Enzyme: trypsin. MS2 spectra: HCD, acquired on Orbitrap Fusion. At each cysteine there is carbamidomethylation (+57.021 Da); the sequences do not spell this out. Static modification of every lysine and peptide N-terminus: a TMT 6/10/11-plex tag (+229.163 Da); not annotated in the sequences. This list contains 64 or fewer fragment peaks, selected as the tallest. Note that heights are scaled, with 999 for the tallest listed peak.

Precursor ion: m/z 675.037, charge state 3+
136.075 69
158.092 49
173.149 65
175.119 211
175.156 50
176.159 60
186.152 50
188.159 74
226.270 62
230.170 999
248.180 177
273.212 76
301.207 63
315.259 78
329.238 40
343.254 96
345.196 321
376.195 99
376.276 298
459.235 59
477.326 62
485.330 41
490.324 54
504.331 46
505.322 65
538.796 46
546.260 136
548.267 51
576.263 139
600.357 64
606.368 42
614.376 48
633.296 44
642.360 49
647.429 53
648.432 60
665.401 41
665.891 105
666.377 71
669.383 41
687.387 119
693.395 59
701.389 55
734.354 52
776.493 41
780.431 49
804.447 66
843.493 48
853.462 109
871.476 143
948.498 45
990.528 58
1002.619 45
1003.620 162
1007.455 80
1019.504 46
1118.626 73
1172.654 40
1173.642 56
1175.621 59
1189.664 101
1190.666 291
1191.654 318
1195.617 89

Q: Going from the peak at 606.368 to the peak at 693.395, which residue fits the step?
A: Observed difference: 87.027. Matching residue: serine (S). Residue mass: 87.032.

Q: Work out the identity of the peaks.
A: 376.276 is y1 +K | 505.322 is y2 +E | 606.368 is y3 +T | 693.395 is y4 +S | 780.431 is y5 +S | 343.254 is b1 +L | 600.357 is b4 +GAE | 687.387 is b5 +S | 871.476 is b7 +PS | 669.383 is b5-H2O | 853.462 is b7-H2O | 315.259 is a1 | 230.170 is whole tag

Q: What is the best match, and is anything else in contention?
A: LGAESPSIASTSSTEK (prob. 99%)